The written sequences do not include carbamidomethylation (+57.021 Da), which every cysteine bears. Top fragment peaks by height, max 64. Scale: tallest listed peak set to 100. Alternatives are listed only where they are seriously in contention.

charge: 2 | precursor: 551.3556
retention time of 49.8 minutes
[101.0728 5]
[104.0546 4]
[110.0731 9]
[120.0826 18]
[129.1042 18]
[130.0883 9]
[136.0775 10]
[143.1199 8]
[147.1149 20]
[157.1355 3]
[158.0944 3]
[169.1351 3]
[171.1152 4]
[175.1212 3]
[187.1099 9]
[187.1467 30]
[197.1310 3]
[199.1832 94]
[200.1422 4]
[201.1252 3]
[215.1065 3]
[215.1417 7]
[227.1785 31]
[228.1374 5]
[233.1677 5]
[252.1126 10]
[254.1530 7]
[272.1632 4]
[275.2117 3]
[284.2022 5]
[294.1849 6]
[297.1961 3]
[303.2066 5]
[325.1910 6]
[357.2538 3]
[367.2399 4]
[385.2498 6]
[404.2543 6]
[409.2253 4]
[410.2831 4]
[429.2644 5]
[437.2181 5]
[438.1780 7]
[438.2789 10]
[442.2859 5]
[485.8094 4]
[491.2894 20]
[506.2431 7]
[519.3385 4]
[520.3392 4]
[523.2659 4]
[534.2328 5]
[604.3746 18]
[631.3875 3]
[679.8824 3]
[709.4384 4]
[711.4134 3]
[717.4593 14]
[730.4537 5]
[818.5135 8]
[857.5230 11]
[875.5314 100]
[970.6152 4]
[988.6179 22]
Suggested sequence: ILGTLISTGVK
How sure: 0.99
Modified residues: none
Chemical formula: C50H92N12O15
Mass error: +14.6 ppm
Bond coverage: 9 of 10
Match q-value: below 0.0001
Measured neutral mass: 1100.697 Da
Residues whose order the peaks leave open: G9-V10
Annotation:
ion	m/z
y_1	147.1149
y_3	303.2066
y_4	404.2543
y_5	491.2894
y_6	604.3746
y_7	717.4593
y_8	818.5135
y_9	875.5314
y_10	988.6179
b_2	227.1785
b_3	284.2022
b_4	385.2498
y_1-H2O	129.1042
y_1-NH3	130.0883
y_9-H2O	857.5230
y_9-H2O^2	429.2644
y_10-H2O	970.6152
y_10-H2O^2	485.8094
b_4-H2O	367.2399
a_2	199.1832
a_4	357.2538
int(LG-CO)	143.1199
int(LG)	171.1152
int(TL-CO)	187.1467
int(TL-H2O)	197.1310
int(IS)	201.1252
int(TL)	215.1417
int(LGT-H2O)	254.1530
int(LGT)	272.1632

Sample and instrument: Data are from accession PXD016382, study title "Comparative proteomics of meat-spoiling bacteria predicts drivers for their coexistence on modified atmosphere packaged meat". Recorded for this sample: material: bacterial cells; medium: meat simulation medium; time: exponential growth phase. Digestion of the proteins employed trypsin. The spectra come from Q Exactive HF-X, and fragmentation was by HCD.